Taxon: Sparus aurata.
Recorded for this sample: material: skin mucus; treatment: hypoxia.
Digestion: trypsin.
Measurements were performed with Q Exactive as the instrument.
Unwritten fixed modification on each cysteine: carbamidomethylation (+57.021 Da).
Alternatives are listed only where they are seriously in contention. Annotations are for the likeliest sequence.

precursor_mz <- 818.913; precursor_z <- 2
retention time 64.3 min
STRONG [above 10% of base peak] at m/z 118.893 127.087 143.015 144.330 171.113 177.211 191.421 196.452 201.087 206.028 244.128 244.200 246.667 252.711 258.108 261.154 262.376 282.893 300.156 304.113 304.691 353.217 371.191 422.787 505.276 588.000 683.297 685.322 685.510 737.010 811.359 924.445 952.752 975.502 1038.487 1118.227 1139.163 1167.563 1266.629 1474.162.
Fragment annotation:
683.297  y6
811.359  y7
924.445  y8
1167.563  y11
1266.629  y12
171.113  b2
300.156  b3
371.191  b4
244.128  int. VGS
258.108  int. GEA
Leading candidate: LGEAVGSVLQSCTTSK 90%
Modifications: only the fixed ones
Formula: C67H117N19O26S
Calculated mass: 1635.8138 Da
Intensity explained: 40%
Bond coverage: 7 of 15
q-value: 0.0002
Species: Sparus aurata